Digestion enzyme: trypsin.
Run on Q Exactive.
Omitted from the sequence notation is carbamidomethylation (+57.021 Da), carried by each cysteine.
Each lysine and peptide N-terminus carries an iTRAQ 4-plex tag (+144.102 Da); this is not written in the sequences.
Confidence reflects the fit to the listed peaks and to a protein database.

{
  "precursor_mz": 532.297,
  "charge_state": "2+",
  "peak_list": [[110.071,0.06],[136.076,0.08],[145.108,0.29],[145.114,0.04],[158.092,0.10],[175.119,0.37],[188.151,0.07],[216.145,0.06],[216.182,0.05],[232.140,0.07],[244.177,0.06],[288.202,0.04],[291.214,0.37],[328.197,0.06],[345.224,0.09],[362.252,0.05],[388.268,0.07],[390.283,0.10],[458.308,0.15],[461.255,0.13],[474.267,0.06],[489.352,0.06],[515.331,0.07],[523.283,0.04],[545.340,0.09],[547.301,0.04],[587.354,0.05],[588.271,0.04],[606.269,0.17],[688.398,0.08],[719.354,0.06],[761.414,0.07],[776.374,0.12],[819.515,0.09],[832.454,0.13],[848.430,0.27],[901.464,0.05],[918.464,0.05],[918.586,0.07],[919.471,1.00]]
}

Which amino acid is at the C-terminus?
It is arginine (R).

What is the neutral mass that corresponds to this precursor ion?
1062.579 Da, where the mass equals 2 times (m/z − 1.00728).

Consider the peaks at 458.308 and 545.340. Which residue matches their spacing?
The gap equals 87.032 and corresponds to serine (S), which has a residue mass of 87.032.

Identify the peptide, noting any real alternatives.
SASESILGR
Reliability: 99%

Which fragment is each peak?
145.108 tag ion; 158.092 y(1)-NH3; 175.119 y(1); 232.140 b(1); 328.197 y(3)-NH3; 345.224 y(3); 458.308 y(4); 545.340 y(5); 588.271 b(5)-H2O; 761.414 y(7); 832.454 b(7)

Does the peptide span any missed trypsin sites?
No missed cleavages.

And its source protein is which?
Protein mono-ADP-ribosyltransferase PARP9 (Parp9, Q8CAS9), residues 292 to 300.